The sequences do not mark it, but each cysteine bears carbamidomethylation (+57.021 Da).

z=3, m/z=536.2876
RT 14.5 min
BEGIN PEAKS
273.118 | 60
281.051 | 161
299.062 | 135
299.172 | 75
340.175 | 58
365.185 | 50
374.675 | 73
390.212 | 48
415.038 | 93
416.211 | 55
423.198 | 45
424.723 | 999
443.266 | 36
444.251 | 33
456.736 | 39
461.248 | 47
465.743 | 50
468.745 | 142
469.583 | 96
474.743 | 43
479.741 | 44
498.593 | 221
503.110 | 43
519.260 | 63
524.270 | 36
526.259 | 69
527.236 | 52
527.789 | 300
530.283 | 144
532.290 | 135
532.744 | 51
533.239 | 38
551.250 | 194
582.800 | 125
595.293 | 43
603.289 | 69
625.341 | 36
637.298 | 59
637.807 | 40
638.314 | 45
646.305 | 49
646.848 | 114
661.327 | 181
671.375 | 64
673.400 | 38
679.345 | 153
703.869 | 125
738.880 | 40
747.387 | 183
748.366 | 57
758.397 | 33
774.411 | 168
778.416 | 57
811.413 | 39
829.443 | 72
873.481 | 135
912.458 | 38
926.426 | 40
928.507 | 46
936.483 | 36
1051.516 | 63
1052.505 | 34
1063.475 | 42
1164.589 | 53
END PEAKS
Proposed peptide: LSNKIDSAVKGEMSK
Estimated confidence: very high
Theoretical neutral mass: 1605.8396 Da | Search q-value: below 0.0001 | Neutral mass: 1605.841 Da
Ion assignments: y6^2 (340.18), y3 (365.19), b4 (443.27), y9^2 (468.75), y13^3 (469.58), y14^3 (498.59), y10^2 (526.26), p-H2O^3 (530.28), y5-H2O (533.24), y5 (551.25), y11^2 (582.80), y12^2 (646.85), b6 (671.38), y6 (679.35), y13^2 (703.87), y14^2 (747.39), y7 (778.42), b8 (829.44), b9 (928.51), y9 (936.48), y10 (1051.52), y11 (1164.59)
Likely interfering peptide: QAVLEAASGAR [z=2] - b3 (299.17), y4 (390.21), y5 (461.25), y7 (661.33), y8 (774.41), y9 (873.48)

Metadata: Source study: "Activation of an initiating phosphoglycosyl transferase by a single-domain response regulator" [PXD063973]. Sample origin: Myxococcus xanthus DK 1622. Sample details: strain: DK1622 background; material: cells. The protease here was trypsin. Fragmentation was carried out by HCD, with Orbitrap Exploris 480 as the instrument.